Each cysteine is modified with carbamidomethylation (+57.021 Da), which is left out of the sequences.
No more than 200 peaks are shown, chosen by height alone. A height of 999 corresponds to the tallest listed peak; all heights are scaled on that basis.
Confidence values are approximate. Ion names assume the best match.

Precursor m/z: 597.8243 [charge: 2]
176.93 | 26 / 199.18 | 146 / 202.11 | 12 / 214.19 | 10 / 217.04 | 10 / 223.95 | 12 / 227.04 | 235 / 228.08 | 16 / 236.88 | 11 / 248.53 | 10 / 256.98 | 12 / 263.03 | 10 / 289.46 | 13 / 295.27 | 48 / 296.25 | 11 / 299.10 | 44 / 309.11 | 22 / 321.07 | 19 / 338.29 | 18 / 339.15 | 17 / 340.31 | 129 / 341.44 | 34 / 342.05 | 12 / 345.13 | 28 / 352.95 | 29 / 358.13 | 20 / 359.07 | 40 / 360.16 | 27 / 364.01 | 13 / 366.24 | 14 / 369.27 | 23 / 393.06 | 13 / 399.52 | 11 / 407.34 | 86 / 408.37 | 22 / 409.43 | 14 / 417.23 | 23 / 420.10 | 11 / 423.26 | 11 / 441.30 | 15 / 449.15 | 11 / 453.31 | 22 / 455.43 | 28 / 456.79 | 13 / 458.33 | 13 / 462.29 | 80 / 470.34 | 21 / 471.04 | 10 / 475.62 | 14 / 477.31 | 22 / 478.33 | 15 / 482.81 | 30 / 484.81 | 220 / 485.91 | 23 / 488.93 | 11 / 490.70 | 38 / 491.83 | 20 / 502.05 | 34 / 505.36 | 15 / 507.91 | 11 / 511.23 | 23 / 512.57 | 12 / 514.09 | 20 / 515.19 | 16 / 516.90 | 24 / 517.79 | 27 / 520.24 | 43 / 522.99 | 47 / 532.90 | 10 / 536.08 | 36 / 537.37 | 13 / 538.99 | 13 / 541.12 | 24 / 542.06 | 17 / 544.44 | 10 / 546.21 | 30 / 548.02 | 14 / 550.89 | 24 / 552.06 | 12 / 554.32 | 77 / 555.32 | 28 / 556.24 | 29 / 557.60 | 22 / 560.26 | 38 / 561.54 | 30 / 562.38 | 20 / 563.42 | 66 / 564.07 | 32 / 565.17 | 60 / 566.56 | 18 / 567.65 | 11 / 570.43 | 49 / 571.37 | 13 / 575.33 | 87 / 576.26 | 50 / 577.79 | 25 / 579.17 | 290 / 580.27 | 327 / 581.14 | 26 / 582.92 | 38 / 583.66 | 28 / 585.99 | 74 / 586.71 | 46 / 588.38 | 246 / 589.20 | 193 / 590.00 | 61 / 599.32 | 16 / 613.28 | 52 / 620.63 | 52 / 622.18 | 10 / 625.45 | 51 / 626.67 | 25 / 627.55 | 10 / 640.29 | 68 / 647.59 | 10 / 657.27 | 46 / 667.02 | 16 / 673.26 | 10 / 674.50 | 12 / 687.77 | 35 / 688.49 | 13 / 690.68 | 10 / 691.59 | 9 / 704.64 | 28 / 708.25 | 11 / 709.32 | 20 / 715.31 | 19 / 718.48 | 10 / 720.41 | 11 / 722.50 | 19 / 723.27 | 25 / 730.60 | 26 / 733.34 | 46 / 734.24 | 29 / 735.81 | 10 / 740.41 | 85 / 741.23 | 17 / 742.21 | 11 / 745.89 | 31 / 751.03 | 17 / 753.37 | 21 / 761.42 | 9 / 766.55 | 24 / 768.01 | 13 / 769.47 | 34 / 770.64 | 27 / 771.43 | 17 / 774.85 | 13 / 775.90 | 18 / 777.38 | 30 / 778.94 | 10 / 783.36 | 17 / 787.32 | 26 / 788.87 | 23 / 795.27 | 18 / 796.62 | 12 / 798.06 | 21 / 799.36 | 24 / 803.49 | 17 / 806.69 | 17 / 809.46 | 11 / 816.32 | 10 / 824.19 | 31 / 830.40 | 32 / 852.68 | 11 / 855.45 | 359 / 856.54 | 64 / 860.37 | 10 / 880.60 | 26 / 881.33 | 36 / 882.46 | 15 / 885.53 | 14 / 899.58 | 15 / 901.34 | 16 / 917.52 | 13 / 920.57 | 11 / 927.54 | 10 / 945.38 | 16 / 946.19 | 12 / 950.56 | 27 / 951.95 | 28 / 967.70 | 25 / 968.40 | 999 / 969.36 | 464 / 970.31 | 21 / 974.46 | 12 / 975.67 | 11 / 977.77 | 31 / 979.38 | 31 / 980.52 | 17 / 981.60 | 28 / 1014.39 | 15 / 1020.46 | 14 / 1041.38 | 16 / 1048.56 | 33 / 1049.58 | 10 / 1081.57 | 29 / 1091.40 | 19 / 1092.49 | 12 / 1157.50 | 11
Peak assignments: 199.18 a2, 227.04 b2, 340.31 b3, 462.29 y4, 484.81 y8++, 570.43 b5, 571.37 b5 isotope, 625.45 y5, 733.34 b6, 740.41 y6, 741.23 y6 isotope, 830.40 b7, 855.45 y7, 856.54 y7 isotope, 950.56 y8-H2O, 968.40 y8, 969.36 y8 isotope, 1048.56 b9, 1049.58 b9 isotope, 1081.57 y9
Match: LLLDDYPFAK (confidence 99%)
Modified residues: none
Molecular formula: C58H87N11O16
Theoretical neutral mass: 1193.6332 Da
Precursor error: +0.7 ppm
Bond coverage: 8 of 9
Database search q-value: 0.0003
Measured neutral mass: 1193.634 Da
Order not fixed by the main ion series: F8-A9

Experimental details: The sample originates from Ceratopteris richardii. Experimental condition: run type: fraction series; material: frond extract; extract: native extract, size exclusion chromatography. Proteins were subjected to digestion with trypsin. Analysis was carried out on Orbitrap Fusion. The fragment scans are low resolution (about ±0.5 m/z).